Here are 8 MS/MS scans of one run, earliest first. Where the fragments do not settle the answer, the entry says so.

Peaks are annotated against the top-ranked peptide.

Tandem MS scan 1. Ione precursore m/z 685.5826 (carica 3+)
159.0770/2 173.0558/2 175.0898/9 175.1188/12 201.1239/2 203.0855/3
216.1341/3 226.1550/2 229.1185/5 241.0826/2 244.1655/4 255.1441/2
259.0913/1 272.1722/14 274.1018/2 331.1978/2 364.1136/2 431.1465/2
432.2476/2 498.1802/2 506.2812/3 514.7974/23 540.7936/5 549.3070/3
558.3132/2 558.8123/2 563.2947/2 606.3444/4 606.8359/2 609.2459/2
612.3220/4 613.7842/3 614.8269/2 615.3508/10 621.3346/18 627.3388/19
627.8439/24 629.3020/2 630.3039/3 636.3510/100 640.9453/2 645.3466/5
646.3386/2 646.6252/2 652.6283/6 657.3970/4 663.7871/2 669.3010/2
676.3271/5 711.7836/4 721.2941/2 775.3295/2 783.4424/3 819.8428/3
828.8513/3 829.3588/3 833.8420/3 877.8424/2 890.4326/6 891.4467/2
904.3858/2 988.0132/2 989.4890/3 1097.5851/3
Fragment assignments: y2 +PK = 244.1655 | y3 +S = 331.1978 | y4 +T = 432.2476 | y6 +PK = 657.3970 | b2 +AM = 203.0855 | y2-H2O = 226.1550 | y8-H3PO4 = 783.4424 | y17-H3PO4(2+) = 877.8424 | a2 = 175.0898
Candidate peptides:
#1 AMGDEESGDS[Phospho]DGS[Phospho]PKTSPK [tentative]
#2 AMGDEES[Phospho]GDSDGS[Phospho]PKTSPK [doubtful]
#3 AMGDEES[Phospho]GDS[Phospho]DGSPKTSPK [doubtful]
Species: Mus musculus; Measured neutral mass: 2053.726 Da

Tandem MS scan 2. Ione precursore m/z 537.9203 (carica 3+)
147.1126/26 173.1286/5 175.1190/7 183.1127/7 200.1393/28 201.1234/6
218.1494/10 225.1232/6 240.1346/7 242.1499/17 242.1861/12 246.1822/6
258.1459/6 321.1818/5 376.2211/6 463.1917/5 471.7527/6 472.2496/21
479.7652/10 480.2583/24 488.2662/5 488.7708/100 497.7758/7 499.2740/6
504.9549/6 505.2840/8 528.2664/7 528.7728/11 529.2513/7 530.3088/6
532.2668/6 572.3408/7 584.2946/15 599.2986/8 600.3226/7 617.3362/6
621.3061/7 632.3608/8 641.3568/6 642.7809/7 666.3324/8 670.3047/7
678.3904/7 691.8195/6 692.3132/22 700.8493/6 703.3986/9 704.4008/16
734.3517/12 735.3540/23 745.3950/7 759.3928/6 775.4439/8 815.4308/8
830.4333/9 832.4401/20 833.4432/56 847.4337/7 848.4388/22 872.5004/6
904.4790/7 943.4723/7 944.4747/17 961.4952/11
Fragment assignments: y1 +K = 147.1126 | y6 = 678.3904 | y7 +P = 775.4439 | y8 +P = 872.5004 | b2 +LS = 201.1234 | y2-H2O = 242.1861 | y10-H3PO4(2+) = 528.7728 | y13-H3PO4(2+) = 700.8493 | b2-H2O = 183.1127 | a2 = 173.1286
Candidate peptides:
#1 LSEQDS[Phospho]PPPSHPLK [leaning]
#2 LS[Phospho]EQDSPPPSHPLK [doubtful]
Species: Mus musculus; Measured neutral mass: 1610.739 Da

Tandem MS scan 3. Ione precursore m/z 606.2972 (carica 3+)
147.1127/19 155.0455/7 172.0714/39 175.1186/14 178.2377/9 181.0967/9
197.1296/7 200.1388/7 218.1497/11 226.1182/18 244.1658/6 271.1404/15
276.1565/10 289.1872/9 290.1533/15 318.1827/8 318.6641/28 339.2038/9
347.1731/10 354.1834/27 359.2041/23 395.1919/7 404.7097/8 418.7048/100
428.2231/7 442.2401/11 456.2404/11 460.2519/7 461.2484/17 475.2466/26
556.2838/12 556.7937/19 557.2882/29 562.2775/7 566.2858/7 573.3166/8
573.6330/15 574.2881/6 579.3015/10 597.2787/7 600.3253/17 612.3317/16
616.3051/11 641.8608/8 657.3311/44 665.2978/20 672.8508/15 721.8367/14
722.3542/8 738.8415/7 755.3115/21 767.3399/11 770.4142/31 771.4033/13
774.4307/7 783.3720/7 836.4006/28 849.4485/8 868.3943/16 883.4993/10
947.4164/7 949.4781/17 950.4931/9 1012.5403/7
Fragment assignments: y1 +R = 175.1186 | y3 +PS = 359.2041 | y6 +TQS[Phospho] = 755.3115 | y7 +I = 868.3943 | b4 = 442.2401 | b5 +H = 579.3015 | b5(2+) = 290.1533 | b6(2+) +G = 318.6641 | b7(2+) +A = 354.1834 | b8 +E = 836.4006 | b8(2+) = 418.7048 | b9 +I = 949.4781 | b9(2+) = 475.2466 | y4-H3PO4 = 428.2231 | y5-H3PO4 = 556.2838 | y6-H3PO4 = 657.3311 | y7-H3PO4 = 770.4142 | y8-H3PO4 = 883.4993 | y9-H3PO4 = 1012.5403 | b5-NH3 = 562.2775 | precursor-H3PO4(3+) = 573.6330
Candidate peptides:
#1 ARVDHGAEIITQS[Phospho]PSR [confident]
Monoisotopic mass: 1815.8629 Da; Explained intensity: 49%; Species: Mus musculus; Measured neutral mass: 1815.870 Da

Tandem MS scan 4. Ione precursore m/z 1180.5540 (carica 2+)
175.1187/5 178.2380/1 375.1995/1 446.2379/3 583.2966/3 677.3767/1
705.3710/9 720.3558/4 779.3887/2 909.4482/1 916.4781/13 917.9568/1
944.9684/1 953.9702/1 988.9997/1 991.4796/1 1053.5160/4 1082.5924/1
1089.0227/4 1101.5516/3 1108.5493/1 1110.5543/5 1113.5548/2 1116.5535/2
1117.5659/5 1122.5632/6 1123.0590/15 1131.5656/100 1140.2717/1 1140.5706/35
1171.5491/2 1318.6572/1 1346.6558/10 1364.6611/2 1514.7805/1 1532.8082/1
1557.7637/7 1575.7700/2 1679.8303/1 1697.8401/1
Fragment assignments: y1 +R = 175.1187 | y3 +AE = 375.1995 | y4 +A = 446.2379 | y5 +H = 583.2966 | y6 +H = 720.3558 | y8 +PV = 916.4781 | b7 = 705.3710 | y11-H3PO4 = 1113.5548 | y15-H3PO4 = 1557.7637 | y15-H3PO4(2+) = 779.3887 | b14-H3PO4 = 1346.6558 | b17-H3PO4 = 1679.8303 | a7 = 677.3767 | precursor-H3PO4(2+) = 1131.5656 | precursor-H2O(2+) = 1171.5491
Candidate peptides:
#1 LSYAGGRPPSYAGS[Phospho]PVHHAAER [fairly confident]
Monoisotopic mass: 2359.0859 Da; Explained intensity: 62%; Species: Mus musculus; Measured neutral mass: 2359.093 Da

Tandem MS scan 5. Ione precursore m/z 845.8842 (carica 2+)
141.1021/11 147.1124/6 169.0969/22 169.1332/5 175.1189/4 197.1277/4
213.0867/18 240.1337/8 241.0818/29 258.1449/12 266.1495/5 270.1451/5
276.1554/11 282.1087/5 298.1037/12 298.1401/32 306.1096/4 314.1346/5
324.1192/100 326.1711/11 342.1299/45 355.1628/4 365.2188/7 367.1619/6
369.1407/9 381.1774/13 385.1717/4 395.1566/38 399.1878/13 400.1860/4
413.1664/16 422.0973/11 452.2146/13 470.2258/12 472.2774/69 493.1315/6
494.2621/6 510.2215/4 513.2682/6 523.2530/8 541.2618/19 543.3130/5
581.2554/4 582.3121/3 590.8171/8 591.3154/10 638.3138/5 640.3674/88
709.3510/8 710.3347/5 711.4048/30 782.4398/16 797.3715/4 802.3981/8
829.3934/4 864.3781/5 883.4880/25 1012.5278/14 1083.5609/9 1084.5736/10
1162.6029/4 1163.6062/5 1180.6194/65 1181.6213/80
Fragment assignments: y1 +K = 147.1124 | y2 +E = 276.1554 | y4 +PV = 472.2774 | y5 +A = 543.3130 | y6 +P = 640.3674 | y7 +A = 711.4048 | y8 +A = 782.4398 | y9 +T = 883.4880 | y10 +E = 1012.5278 | y11 +A = 1083.5609 | y12 +P = 1180.6194 | y12(2+) = 590.8171 | y2-H2O = 258.1449 | y12-H2O = 1162.6029 | y12-NH3 = 1163.6062 | b2-H3PO4 = 241.0818 | b3-H3PO4 = 342.1299 | b3-H2O = 422.0973 | b4-H3PO4 = 413.1664 | b4-H2O = 493.1315 | b5-H3PO4 = 510.2215 | b6-H3PO4 = 581.2554 | int. AP-CO = 141.1021 | int. AP = 169.0969 | int. PV-CO = 169.1332 | int. PV = 197.1277 | int. APA = 240.1337 | int. PAP = 266.1495 | int. TAP = 270.1451 | int. PAE = 298.1401 | int. PVE = 326.1711 | int. PAPV = 365.2188 | int. ETAP = 399.1878 | int. PAETA = 470.2258 | int. PAPVE = 494.2621 | int. PAETAA = 541.2618 | y12(2+) iso1 = 591.3154 | y11 iso1 = 1084.5736 | y12 iso1 = 1181.6213
Candidate peptides:
#1 [Acetyl]-S[Phospho]ETAPAETAAPAPVEK [fairly confident]
Monoisotopic mass: 1689.7499 Da; Explained intensity: 71%; Measured neutral mass: 1689.754 Da

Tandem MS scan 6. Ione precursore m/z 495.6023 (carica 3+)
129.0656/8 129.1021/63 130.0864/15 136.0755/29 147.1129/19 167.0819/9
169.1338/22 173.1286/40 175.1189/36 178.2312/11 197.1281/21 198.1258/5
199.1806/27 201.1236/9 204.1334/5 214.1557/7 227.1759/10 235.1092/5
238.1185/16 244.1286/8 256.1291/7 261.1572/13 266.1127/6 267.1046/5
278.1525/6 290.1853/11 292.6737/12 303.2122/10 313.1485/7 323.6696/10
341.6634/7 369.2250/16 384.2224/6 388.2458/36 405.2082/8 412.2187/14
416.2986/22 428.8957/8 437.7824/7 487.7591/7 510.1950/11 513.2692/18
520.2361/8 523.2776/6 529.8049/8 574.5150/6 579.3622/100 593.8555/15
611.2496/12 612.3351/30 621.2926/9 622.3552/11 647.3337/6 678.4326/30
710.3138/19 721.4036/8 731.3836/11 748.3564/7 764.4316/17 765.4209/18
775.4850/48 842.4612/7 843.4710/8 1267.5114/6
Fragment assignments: y1 +R = 175.1189 | y2 +K = 303.2122 | y3 +L = 416.2986 | y4 +Y = 579.3622 | y4(2+) = 290.1853 | y5 +V = 678.4326 | y6 +P = 775.4850 | y6(2+) = 388.2458 | y7(2+) +V = 437.7824 | y10(3+) +KS[Phospho]D = 428.8957 | b2 +SI = 201.1236 | b5 +KS[Phospho]D = 611.2496 | b6 +V = 710.3138 | y9-H3PO4(2+) = 529.8049 | y10-H3PO4(2+) = 593.8555 | b5-H3PO4 = 513.2692 | b6-H3PO4 = 612.3351 | b11-NH3(2+) = 647.3337 | a2 = 173.1286 | int. VP-CO = 169.1338 | int. VP = 197.1281 | int. KS[Phospho]DV = 510.1950 | immonium Y = 136.0755
Candidate peptides:
#1 SIKS[Phospho]DVPVYLKR [confident]
Monoisotopic mass: 1483.7800 Da; Explained intensity: 55%; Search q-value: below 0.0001; Species: Mus musculus; Measured neutral mass: 1483.785 Da

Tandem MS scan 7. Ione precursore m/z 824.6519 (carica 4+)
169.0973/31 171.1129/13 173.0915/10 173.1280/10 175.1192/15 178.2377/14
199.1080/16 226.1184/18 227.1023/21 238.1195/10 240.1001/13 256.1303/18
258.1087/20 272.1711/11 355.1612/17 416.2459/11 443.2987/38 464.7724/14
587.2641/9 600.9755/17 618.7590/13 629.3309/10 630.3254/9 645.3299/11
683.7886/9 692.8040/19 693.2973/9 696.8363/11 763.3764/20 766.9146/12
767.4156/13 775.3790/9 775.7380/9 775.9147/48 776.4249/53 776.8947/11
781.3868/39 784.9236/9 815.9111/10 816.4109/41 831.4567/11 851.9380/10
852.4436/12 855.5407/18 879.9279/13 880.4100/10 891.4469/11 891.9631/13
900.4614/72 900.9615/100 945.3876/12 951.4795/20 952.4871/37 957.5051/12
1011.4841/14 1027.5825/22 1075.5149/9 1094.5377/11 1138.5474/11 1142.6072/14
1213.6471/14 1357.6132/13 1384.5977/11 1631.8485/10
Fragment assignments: y4 = 443.2987 | y8 = 855.5407 | y10 +GD = 1027.5825 | y11 +D = 1142.6072 | y12 +A = 1213.6471 | y16 = 1631.8485 | y16(2+) = 816.4109 | y17(2+) +A = 851.9380 | y18(2+) +P = 900.4614 | b2 +TP = 199.1080 | y18-H2O(2+) = 891.4469 | y18-NH3(2+) = 891.9631 | b4-H3PO4 = 355.1612 | b12-H2O(2+) = 618.7590 | b13-NH3(2+) = 683.7886 | a2 = 171.1129 | int. SPA-H2O = 238.1195 | int. SPA = 256.1303 | int. PASTTE = 587.2641 | y17(2+) iso1 = 852.4436 | y18(2+) iso1 = 900.9615
Candidate peptides:
#1 TPSS[Phospho]PSKSPASFEIPASTTEADGDGLNKPAKK [tentative]
#2 TPSSPSKS[Phospho]PASFEIPASTTEADGDGLNKPAKK [doubtful]
#3 TPS[Phospho]SPSKSPASFEIPASTTEADGDGLNKPAKK [doubtful]
Measured neutral mass: 3294.578 Da

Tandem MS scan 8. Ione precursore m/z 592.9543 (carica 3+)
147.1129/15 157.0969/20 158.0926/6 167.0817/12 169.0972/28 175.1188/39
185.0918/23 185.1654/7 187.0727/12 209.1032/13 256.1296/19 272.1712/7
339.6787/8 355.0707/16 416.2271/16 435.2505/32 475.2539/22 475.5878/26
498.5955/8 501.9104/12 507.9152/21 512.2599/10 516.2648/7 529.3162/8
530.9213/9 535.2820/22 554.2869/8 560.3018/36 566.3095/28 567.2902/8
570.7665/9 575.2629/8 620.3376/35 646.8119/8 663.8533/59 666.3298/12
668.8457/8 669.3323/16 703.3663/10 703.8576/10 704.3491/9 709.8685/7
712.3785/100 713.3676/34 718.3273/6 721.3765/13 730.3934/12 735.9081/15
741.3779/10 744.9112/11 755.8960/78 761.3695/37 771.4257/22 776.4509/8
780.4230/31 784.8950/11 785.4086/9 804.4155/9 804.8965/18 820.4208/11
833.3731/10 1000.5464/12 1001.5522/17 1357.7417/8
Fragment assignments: y1 +R = 175.1188 | y4 +PGS = 416.2271 | y5 +L = 529.3162 | y8(2+) +PSR = 435.2505 | y12(2+) = 669.3323 | y14(2+) +PS = 761.3695 | y14(3+) = 507.9152 | y15(2+) +S = 804.8965 | b2 +AP = 169.0972 | b3 +S = 256.1296 | y1-NH3 = 158.0926 | y10-H3PO4(2+) = 535.2820 | y10-H2O(2+) = 575.2629 | y12-H3PO4(2+) = 620.3376 | y13-H3PO4(2+) = 663.8533 | y14-H3PO4(2+) = 712.3785 | y15-H3PO4(2+) = 755.8960 | y16-H3PO4(2+) = 804.4155 | precursor-H3PO4(3+) = 560.3018 | int. PS-CO = 157.0969 | int. PS-H2O = 167.0817 | int. PS = 185.0918
Candidate peptides:
#1 APSPSGLMS[Phospho]PSRLPGSR [confident]
Monoisotopic mass: 1775.8390 Da; Explained intensity: 55%; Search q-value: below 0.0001; Species: Mus musculus; Measured neutral mass: 1775.841 Da

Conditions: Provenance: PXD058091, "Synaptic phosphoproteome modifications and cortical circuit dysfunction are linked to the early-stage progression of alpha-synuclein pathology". The sample was sourced from Mus musculus. The sample: strain: C57; material: sensorimotor cortex homogenate; treatment: monomeric alpha-synuclein (control); time: 3 months post-injection; extract: phosphopeptide enrichment (PolyMAC). Proteolysis was carried out with trypsin. Fragmentation was carried out by HCD, with Orbitrap Fusion Lumos as the instrument.